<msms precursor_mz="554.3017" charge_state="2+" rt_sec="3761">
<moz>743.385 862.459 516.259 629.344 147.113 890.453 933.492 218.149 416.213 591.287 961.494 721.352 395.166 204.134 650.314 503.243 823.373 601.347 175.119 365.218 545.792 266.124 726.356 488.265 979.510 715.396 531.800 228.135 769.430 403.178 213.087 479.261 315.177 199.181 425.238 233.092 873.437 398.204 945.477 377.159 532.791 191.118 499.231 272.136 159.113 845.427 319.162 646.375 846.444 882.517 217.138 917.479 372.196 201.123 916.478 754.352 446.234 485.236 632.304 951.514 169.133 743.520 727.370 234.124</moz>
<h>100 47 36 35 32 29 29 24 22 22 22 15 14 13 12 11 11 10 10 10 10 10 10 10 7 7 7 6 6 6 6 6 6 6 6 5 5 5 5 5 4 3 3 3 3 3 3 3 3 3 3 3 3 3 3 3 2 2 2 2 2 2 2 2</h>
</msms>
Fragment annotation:
147.113: y1
201.123: y2-NH3
218.149: y2
228.135: LN internal
272.136: b2
315.177: b5(2+)
365.218: y3
372.196: b6(2+)
403.178: b3
479.261: y4
488.265: a4
499.231: b4-NH3
516.259: b4
545.792: precursor-NH3(2+)
601.347: a5
629.344: b5
715.396: a6
726.356: b6-NH3
743.385: b6
862.459: a7
873.437: b7-NH3
890.453: b7
933.492: y8-H2O
961.494: b8
Sequence: RDMILNFAK
Reliability: 99%
Other candidates: none in contention
Modifications: none
Formula: C49H82N14O13S
Calculated mass: 1106.5906 Da
Error: -1.6 ppm
Bonds covered: 7 of 8
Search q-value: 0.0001
Protein match: 6-phosphofructo-2-kinase/fructose-2,6-bisphosphatase 2 (Pfkfb2, Q9JJH5)
Location: 140-148
Protein's organism: Rattus norvegicus
Observed mass: 1106.589 Da
Order taken from the database: R1-D2

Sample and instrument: The sample analysed here came from Rattus norvegicus. Recorded for this sample: material: beta cell line (insulinoma cells); extract: anti-FLAG co-immunoprecipitate, on-bead tryptic digest. The digestion used trypsin. Spectra from Q Exactive, fragmentation method HCD.